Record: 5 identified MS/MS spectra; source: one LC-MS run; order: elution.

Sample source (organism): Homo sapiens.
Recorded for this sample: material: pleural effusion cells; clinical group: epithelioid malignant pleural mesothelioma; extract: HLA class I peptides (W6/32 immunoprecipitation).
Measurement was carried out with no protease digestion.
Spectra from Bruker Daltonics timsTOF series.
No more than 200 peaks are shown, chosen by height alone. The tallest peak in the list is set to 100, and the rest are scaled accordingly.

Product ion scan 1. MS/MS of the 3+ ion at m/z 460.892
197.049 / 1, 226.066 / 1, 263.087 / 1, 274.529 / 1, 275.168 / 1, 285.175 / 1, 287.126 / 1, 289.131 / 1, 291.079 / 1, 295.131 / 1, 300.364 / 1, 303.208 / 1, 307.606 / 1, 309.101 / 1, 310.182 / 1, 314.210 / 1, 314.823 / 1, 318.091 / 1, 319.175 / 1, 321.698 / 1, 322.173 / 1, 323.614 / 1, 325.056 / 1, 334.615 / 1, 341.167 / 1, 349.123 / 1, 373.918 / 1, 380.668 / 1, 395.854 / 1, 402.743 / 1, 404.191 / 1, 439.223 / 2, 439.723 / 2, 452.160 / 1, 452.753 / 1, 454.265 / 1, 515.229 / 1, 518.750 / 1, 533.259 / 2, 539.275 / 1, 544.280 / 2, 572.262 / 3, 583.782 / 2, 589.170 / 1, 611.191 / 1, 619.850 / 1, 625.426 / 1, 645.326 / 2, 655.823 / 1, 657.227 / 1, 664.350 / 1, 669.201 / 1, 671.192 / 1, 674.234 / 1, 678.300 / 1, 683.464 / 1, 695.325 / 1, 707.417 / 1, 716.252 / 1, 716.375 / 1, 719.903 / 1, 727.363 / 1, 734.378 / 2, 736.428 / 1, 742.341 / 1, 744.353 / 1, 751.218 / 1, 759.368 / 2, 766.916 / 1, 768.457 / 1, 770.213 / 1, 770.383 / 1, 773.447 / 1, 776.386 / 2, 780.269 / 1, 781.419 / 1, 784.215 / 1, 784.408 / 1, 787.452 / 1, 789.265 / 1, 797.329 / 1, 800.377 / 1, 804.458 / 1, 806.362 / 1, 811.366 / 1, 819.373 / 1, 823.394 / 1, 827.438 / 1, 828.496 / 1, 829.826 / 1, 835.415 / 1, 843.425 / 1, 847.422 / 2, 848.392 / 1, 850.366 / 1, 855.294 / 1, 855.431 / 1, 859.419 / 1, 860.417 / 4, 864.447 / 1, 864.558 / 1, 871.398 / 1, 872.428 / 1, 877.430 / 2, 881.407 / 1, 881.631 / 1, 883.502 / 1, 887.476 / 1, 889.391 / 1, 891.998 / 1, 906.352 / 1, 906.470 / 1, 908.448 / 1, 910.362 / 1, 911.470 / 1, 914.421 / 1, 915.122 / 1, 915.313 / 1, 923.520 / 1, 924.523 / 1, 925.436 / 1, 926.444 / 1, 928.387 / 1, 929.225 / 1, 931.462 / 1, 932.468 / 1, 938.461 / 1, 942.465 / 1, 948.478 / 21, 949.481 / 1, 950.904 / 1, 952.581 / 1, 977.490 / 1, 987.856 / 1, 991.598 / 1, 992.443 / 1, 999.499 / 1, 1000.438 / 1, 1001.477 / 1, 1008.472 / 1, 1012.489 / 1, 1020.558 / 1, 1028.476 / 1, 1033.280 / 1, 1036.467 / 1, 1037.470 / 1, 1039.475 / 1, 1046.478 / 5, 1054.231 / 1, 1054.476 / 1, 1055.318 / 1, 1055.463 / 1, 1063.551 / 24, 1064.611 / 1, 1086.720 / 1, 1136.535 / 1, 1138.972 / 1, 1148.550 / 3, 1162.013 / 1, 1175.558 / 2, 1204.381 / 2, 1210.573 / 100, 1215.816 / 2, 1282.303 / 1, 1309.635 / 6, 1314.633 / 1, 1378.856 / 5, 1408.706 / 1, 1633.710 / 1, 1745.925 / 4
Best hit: AVFDATNTTRER
Estimated probability: 0.90
Cleavages seen: 6 of 11
Precursor neutral mass: 1379.654 Da
Assigned peaks: 287.126 y2-NH3, 404.191 y10^3, 439.223 y7^2, 539.275 b10^2, 544.280 y4-NH3, 645.326 y5-NH3, 759.368 y6-NH3, 776.386 y6, 859.419 y7-H2O, 860.417 y7-NH3, 877.430 y7, 931.462 y8-NH3, 948.478 y8, 949.481 y8+i, 1046.478 y9-NH3, 1210.573 y10, 1309.635 y11

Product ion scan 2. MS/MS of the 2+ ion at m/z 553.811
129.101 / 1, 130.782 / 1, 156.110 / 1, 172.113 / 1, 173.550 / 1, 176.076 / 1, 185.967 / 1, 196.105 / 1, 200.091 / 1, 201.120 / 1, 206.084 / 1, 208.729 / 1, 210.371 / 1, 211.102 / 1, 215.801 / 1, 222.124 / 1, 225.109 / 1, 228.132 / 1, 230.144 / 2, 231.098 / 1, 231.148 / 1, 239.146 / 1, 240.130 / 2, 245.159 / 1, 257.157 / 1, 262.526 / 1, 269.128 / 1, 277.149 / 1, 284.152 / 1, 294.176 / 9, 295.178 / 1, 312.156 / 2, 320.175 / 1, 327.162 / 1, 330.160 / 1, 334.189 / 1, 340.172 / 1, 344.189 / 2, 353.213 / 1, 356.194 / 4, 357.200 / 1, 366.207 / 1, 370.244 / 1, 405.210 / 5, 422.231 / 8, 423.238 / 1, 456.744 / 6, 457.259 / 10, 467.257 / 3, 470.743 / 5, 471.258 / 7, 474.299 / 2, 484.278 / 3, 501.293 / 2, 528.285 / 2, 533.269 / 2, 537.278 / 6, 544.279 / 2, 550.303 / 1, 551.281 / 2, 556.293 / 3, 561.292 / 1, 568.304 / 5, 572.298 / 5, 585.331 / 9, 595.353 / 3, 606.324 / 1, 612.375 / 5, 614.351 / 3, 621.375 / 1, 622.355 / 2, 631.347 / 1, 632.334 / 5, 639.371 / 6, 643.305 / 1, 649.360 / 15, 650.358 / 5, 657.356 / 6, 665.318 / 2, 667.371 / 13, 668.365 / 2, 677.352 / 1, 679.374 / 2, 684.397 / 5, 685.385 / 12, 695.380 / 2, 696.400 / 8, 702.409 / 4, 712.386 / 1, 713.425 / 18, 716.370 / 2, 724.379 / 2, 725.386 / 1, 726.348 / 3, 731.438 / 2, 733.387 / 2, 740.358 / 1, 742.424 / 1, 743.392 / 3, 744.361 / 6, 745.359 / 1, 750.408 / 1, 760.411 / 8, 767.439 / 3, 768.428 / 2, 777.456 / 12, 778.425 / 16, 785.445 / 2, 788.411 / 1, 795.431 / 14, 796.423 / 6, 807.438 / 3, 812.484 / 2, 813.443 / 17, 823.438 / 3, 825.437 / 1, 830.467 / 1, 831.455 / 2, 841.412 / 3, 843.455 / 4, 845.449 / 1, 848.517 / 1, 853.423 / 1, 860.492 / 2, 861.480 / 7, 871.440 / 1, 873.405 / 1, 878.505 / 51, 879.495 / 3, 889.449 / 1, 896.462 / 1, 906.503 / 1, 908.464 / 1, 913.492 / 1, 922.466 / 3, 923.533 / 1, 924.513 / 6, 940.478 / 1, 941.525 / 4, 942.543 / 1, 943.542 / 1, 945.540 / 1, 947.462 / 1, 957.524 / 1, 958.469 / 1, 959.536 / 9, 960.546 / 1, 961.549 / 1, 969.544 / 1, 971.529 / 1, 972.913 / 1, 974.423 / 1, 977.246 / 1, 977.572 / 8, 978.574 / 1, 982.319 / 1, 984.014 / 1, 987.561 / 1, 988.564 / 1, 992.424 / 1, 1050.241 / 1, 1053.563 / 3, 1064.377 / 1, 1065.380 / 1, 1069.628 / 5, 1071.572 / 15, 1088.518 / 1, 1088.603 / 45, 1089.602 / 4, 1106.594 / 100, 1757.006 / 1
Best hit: EVTKNLQKF
Estimated probability: 0.99
Cleavages seen: 8 of 8
Precursor neutral mass: 1105.607 Da
Assigned peaks: 201.120 a2, 211.102 b2-H2O, 277.149 y2-NH3, 294.176 y2, 295.178 y2+i, 312.156 b3-H2O, 330.160 b3, 334.189 b6-H2O^2, 344.189 int. TKN, 356.194 int. NLQ, 357.200 int. NLQ+i, 370.244 int. LQK, 405.210 y3-NH3, 422.231 y3, 423.238 y3+i, 471.258 b8^2, 484.278 int. KNLQ, 572.298 b5, 632.334 y5-NH3, 649.360 y5, 650.358 y5+i, 667.371 b6-H2O, 668.365 b6-NH3, 685.385 b6, 760.411 y6-NH3, 777.456 y6, 785.445 a7, 795.431 b7-H2O, 796.423 b7-NH3, 813.443 b7, 860.492 y7-H2O, 861.480 y7-NH3, 878.505 y7, 879.495 y7+i, 923.533 b8-H2O, 924.513 b8-NH3, 941.525 b8, 942.543 b8+i, 943.542 b8+2i, 959.536 y8-H2O, 960.546 y8-H2O+i, 961.549 y8-H2O+2i, 977.572 y8, 978.574 y8+i, 1106.594 prec
Probably co-isolated: ERNKESPVF (2+), giving 528.285 b4, 744.361 b6, 841.412 b7, 940.478 b8

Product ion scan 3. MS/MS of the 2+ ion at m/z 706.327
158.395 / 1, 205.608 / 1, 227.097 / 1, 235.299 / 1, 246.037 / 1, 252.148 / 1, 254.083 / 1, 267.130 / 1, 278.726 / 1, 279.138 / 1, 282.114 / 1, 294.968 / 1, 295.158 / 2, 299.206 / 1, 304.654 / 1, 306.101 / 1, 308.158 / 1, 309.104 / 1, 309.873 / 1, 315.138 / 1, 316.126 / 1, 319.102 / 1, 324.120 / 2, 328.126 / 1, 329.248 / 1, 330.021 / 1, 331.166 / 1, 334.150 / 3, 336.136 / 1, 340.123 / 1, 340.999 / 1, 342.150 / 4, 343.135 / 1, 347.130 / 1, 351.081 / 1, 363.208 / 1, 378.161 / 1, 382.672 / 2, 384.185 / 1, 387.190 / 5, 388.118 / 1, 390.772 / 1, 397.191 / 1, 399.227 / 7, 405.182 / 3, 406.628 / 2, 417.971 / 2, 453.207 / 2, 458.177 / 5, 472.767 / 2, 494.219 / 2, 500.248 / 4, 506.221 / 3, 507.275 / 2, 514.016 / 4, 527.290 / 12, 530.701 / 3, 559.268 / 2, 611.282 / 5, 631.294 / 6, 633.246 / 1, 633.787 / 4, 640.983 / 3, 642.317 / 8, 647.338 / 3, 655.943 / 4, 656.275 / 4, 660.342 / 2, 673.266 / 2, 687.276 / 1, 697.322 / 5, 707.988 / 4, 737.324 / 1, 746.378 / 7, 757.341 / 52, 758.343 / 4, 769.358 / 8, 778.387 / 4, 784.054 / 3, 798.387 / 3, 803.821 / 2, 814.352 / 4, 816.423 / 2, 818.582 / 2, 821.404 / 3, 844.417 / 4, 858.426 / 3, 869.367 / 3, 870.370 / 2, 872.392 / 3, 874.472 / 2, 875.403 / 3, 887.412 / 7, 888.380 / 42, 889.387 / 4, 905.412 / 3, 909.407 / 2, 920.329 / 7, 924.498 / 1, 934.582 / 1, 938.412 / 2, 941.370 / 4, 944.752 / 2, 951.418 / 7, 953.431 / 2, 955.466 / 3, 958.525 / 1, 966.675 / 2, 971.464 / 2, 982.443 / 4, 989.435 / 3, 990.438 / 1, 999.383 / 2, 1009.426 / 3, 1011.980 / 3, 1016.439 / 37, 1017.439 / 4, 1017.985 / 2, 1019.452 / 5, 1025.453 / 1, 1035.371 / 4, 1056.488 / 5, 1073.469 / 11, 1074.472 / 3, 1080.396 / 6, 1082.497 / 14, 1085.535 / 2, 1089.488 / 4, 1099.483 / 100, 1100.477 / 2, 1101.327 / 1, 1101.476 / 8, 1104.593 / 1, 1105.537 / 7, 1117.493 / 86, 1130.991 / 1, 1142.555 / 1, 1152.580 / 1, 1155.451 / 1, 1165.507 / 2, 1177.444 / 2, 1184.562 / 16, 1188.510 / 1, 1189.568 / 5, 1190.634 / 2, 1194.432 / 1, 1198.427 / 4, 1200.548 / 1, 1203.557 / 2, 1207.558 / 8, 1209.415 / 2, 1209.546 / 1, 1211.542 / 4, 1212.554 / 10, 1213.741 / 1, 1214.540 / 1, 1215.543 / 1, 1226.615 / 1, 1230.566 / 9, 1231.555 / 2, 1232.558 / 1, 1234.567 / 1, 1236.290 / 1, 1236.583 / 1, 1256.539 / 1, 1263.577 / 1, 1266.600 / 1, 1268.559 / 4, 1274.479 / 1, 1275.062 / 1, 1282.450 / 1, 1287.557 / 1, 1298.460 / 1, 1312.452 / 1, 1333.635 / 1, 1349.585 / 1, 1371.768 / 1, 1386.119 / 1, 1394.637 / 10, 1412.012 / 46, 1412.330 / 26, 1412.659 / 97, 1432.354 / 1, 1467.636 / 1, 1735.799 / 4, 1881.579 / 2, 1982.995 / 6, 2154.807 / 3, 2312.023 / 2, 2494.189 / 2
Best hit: REIQDDMQTLY
Estimated probability: 0.99
Cleavages seen: 8 of 10
Precursor neutral mass: 1410.639 Da
Assigned peaks: 295.158 y2, 399.227 b3, 527.290 b4, 642.317 b5, 697.322 prec-H2O^2, 757.341 b6, 758.343 b6+i, 888.380 b7, 889.387 b7+i, 1016.439 b8, 1017.439 b8+i, 1089.488 a9, 1099.483 b9-H2O, 1100.477 b9-H2O+i, 1117.493 b9, 1212.554 b10-H2O, 1230.566 b10, 1231.555 b10+i, 1232.558 b10+2i

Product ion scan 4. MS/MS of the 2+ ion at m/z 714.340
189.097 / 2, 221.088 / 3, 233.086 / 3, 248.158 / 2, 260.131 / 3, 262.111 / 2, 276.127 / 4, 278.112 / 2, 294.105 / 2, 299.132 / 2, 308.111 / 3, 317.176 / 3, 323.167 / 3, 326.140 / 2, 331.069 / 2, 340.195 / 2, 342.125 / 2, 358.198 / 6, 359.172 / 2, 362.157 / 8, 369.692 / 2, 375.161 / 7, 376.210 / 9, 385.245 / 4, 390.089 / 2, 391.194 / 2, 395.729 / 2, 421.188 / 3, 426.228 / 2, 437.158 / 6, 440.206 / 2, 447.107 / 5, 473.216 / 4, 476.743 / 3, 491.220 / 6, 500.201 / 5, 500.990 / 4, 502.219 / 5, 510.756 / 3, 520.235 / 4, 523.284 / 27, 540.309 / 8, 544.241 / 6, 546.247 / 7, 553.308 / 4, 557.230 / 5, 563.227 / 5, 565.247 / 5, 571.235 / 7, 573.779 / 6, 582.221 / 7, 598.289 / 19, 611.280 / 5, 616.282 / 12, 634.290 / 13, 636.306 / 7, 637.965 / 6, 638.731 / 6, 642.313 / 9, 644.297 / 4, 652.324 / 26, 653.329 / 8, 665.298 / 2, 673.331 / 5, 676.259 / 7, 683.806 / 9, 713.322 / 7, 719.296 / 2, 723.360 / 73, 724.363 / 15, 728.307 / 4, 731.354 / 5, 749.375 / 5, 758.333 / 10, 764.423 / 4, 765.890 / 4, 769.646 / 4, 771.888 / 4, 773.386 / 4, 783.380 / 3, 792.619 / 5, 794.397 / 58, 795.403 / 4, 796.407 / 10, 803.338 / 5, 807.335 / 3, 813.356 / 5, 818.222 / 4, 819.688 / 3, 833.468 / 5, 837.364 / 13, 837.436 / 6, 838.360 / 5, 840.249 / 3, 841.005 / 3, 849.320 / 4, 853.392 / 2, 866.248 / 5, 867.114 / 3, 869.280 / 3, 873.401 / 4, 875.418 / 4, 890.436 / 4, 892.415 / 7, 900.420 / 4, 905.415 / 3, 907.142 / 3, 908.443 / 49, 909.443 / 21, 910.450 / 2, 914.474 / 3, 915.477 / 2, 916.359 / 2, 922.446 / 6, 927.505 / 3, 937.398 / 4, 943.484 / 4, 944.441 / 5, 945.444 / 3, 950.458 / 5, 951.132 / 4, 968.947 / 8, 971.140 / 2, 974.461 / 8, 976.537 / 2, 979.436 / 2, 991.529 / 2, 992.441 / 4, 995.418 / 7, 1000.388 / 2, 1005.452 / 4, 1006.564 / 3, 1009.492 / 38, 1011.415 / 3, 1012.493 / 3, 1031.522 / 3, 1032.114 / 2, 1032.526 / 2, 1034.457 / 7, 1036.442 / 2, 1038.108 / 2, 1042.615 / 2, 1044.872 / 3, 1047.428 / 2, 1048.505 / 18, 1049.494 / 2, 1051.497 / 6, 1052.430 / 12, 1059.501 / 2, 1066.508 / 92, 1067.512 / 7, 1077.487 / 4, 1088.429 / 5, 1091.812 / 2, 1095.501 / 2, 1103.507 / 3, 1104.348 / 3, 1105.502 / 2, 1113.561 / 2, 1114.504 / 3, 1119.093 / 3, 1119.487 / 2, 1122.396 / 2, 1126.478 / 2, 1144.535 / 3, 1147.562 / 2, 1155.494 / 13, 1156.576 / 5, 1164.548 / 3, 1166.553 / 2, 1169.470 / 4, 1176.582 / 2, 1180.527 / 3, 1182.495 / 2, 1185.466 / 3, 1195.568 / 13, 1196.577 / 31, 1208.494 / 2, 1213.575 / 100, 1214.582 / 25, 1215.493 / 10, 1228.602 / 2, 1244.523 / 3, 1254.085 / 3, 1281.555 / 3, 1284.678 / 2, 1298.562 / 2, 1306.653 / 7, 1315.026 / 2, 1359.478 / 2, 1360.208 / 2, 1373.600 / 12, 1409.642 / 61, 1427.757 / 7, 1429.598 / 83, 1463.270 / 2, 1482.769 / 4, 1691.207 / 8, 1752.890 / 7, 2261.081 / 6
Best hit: DVFGTNAAEFQTK
Estimated probability: 0.99
Cleavages seen: 11 of 12
Precursor neutral mass: 1426.665 Da
Assigned peaks: 248.158 y2, 276.127 int. FQ, 376.210 y3, 502.219 b5-H2O, 520.235 b5, 523.284 y4, 598.289 y11-H2O^2, 652.324 y5, 653.329 y5+i, 723.360 y6, 724.363 y6+i, 758.333 b8-H2O, 794.397 y7, 795.403 y7+i, 890.436 y8-H2O, 908.443 y8, 909.443 y8+i, 910.450 y8+2i, 1009.492 y9, 1034.457 b10-H2O, 1048.505 y10-H2O, 1049.494 y10-NH3, 1066.508 y10, 1067.512 y10+i, 1180.527 b11, 1195.568 y11-H2O, 1213.575 y11, 1214.582 y11+i, 1281.555 b12

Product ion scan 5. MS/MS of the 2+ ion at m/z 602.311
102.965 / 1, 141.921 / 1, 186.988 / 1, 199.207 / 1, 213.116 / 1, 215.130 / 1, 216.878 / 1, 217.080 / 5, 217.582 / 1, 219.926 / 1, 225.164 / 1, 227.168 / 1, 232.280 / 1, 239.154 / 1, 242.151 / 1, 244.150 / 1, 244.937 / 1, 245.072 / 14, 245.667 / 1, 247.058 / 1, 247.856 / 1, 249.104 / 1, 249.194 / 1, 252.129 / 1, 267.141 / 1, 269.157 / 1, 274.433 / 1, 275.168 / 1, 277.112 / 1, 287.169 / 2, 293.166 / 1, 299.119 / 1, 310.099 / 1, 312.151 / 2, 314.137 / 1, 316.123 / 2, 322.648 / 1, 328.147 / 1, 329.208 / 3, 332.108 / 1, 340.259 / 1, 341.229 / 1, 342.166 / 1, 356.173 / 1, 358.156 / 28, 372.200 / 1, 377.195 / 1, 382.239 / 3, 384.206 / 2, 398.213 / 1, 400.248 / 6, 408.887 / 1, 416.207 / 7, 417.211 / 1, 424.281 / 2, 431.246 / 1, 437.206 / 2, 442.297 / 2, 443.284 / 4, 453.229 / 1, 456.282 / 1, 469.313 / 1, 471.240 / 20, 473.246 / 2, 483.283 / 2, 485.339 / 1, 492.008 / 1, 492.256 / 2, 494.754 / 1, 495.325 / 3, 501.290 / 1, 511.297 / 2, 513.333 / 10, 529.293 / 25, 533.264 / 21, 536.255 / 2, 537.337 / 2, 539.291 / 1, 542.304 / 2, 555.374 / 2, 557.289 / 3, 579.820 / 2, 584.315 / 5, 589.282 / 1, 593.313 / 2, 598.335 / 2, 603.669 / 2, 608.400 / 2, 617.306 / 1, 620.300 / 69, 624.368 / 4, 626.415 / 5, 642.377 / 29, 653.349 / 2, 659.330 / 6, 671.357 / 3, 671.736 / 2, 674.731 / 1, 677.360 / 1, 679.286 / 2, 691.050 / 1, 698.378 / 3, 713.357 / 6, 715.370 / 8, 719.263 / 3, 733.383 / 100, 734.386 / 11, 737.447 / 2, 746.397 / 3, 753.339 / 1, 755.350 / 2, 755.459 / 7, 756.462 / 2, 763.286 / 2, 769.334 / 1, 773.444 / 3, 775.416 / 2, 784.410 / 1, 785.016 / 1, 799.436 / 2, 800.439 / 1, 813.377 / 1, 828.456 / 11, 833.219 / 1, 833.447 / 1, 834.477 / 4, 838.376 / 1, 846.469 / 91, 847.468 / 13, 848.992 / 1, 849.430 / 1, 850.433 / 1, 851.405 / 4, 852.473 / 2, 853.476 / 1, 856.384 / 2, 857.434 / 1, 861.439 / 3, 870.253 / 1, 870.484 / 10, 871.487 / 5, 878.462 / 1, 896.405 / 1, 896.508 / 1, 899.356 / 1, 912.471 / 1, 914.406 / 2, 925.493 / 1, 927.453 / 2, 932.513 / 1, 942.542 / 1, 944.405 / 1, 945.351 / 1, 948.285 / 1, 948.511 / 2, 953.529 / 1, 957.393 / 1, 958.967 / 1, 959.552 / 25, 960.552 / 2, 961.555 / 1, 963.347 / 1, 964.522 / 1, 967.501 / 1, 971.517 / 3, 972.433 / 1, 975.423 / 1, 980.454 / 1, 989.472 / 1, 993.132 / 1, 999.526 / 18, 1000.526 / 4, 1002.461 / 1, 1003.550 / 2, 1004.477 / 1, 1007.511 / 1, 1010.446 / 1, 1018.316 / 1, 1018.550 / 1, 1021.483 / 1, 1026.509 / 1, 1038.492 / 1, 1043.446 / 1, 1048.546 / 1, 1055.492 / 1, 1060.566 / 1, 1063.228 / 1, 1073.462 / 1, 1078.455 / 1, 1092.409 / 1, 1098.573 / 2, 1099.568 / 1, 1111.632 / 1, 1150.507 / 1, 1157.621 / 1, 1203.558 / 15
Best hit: DEILLSKAEW
Estimated probability: 0.99
Cleavages seen: 8 of 9
Precursor neutral mass: 1202.607 Da
Assigned peaks: 217.080 a2, 245.072 b2, 269.157 int. SKA-H2O, 287.169 int. SKA, 316.123 y2-H2O, 340.259 int. ILL, 358.156 b3, 400.248 int. LSKA, 416.207 int. SKAE, 417.211 int. SKAE+i, 442.297 int. LLSK, 453.229 b4-H2O, 471.240 b4, 533.264 y4, 584.315 b5, 593.313 prec-H2O^2, 620.300 y5, 653.349 b6-H2O, 671.357 b6, 715.370 y6-H2O, 733.383 y6, 734.386 y6+i, 799.436 b7, 800.439 b7+i, 828.456 y7-H2O, 846.469 y7, 847.468 y7+i, 852.473 b8-H2O, 853.476 b8-H2O+i, 870.484 b8, 871.487 b8+i, 942.542 y8-NH3, 959.552 y8, 960.552 y8+i, 961.555 y8+2i, 971.517 a9, 999.526 b9, 1000.526 b9+i